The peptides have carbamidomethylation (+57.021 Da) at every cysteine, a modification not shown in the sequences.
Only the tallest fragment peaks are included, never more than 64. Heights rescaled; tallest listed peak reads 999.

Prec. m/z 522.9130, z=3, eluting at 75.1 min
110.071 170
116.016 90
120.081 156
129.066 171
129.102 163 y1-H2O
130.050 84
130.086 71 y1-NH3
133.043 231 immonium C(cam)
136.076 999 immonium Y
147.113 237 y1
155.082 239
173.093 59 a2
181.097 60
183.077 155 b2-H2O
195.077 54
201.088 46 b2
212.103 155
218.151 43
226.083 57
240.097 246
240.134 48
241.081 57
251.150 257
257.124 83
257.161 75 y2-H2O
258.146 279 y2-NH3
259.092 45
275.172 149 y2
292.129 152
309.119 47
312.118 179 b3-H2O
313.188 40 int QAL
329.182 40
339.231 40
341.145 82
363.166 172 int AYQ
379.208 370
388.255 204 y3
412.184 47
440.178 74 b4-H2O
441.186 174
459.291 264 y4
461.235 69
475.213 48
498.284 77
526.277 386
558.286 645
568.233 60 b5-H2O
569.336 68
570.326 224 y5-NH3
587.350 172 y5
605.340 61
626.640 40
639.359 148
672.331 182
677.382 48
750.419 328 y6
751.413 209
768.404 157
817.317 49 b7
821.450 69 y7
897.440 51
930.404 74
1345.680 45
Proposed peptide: EAEQQCAYQALQK
Chance of being right: 0.99
Next best: none
Mods: only the fixed ones
Elemental formula: C65H103N19O24S
Intensity explained: 45%
Bonds covered: 8 of 12
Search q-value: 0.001
Organism: Helicobacter pylori

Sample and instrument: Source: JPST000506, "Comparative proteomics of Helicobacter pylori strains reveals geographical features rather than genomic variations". Sample conditions: organism: Helicobacter pylori. The sample was digested using trypsin.